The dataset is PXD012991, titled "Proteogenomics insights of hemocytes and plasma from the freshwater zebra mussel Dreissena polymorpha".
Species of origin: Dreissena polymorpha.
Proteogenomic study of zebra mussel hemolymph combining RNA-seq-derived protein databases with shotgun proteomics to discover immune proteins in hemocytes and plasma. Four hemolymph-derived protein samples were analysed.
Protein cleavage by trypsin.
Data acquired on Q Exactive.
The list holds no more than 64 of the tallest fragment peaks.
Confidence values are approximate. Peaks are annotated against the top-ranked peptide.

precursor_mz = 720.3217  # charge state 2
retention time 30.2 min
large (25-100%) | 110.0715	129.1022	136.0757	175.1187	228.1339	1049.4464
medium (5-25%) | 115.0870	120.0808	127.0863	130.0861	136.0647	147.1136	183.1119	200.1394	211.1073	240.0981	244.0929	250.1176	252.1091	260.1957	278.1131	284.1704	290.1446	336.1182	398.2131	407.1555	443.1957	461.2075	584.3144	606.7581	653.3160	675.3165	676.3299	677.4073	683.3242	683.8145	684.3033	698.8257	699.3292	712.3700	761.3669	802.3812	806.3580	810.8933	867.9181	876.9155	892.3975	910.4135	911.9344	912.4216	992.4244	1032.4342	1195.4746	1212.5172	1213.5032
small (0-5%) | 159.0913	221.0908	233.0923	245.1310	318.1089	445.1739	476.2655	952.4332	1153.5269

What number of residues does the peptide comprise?
It contains 12 residues.

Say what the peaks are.
m/z 110.07: immonium H
m/z 129.10: y1-H2O
m/z 130.09: y1-NH3
m/z 136.08: immonium Y
m/z 147.11: y1
m/z 200.14: a2
m/z 211.11: b2-NH3
m/z 221.09: internal YG
m/z 228.13: b2
m/z 244.09: internal GGE
m/z 250.12: internal NY-CO
m/z 252.11: internal NH
m/z 278.11: internal NY
m/z 284.17: y2
m/z 318.11: internal GEM
m/z 398.21: y3
m/z 407.16: internal YGGE
m/z 606.76: y10++
m/z 675.32: y5
m/z 806.36: y6
m/z 992.42: y8
m/z 1032.43: y9-NH3
m/z 1049.45: y9
m/z 1195.47: y10-NH3
m/z 1212.52: y10

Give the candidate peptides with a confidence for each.
INYGGEMNYNHK 99%

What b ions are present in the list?
b2.

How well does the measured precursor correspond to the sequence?
m/z calculated: 720.3223. Resulting error: -0.8 ppm.

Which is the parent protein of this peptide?
Beta-galactosidase (DPMN_117301, A0A9D4KPL6), residues 479 to 490.